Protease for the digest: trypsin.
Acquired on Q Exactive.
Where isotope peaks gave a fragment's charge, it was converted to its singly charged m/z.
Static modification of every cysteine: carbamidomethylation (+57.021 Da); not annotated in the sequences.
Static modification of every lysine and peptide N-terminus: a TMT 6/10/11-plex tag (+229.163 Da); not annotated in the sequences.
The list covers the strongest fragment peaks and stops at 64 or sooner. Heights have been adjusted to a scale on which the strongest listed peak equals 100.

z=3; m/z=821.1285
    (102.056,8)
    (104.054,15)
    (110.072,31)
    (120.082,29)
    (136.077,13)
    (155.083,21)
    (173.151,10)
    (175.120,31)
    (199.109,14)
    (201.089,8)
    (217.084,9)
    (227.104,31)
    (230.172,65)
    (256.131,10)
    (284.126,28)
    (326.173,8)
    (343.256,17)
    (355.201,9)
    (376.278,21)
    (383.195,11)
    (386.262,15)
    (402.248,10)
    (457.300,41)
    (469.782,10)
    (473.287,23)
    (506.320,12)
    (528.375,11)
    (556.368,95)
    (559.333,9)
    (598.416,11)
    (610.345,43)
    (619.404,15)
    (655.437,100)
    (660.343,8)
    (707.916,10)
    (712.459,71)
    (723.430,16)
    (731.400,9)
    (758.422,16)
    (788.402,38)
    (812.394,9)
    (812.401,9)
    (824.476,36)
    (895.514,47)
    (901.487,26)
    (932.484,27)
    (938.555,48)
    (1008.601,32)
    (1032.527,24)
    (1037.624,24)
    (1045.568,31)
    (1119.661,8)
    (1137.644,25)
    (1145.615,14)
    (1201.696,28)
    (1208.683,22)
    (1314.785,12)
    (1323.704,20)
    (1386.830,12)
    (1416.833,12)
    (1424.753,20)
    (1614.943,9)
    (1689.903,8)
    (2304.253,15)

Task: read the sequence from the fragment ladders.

The precursor has m/z 821.1285 and charge 3+, which gives a neutral mass of 2460.364 Da.

y ladder from the C-terminus, baseline water + proton = 19.018:
y1 175.120: +156.102 = R
y? 402.248: +227.128 = a gap that fits A + R, or L/I + N, or Q + V (order open)
y? 473.287: +71.039 = A
y? 610.345: +137.058 = H
y? 723.430: +113.085 = L/I
y? 824.476: +101.046 = T
y? 895.514: +71.038 = A
y? 1008.601: +113.087 = L/I
y? 1137.644: +129.043 = E
y? 1208.683: +71.039 = A
y? 1323.704: +115.021 = D
y? 1424.753: +101.049 = T
Subtracting the last y ion from MH+: 1036.62 = residues left unassigned

Start at 1.007 (a proton) and follow the b series from the N-terminus:
b? 386.262: +385.255 = a gap that fits R, or G + V, after taking off the terminal +229.16 (order open)
b? 457.300: +71.038 = A
b? 556.368: +99.068 = V
b? 655.437: +99.069 = V
b? 712.459: +57.022 = G
b? 938.555: +226.096 = a gap that fits E + P (order open)
b? 1037.624: +99.069 = V

Together the steps give {385.255}AVVG{226.096}VTDAELATLHA{227.128}R, with each open stretch written as its mass. Leu and Ile weigh the same, so both are written L.

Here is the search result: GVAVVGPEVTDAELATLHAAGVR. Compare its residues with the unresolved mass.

385.255 = (+229.16)-GV (calculated 385.253)
226.096 = PE (calculated 226.095)
227.128 = AGV (calculated 227.127)
Whole peptide: calculated 2460.354 Da, measured 2460.364.

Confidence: 99%
Ion assignments: 102.056 immonium E; 110.072 immonium H; 155.083 GP internal; 175.120 y1; 199.109 PE-CO internal; 201.089 AE internal; 217.084 TD internal; 227.104 PE internal; 230.172 intact tag; 284.126 GPE internal; 326.173 PEV internal; 383.195 VGPE internal; 386.262 b2; 402.248 y4; 457.300 b3; 473.287 y5; 528.375 a4; 556.368 b4; 610.345 y6; 655.437 b5; 712.459 b6; 723.430 y7; 824.476 y8; 895.514 y9; 938.555 b8; 1008.601 y10; 1037.624 b9; 1137.644 y11; 1208.683 y12; 1323.704 y13; 1424.753 y14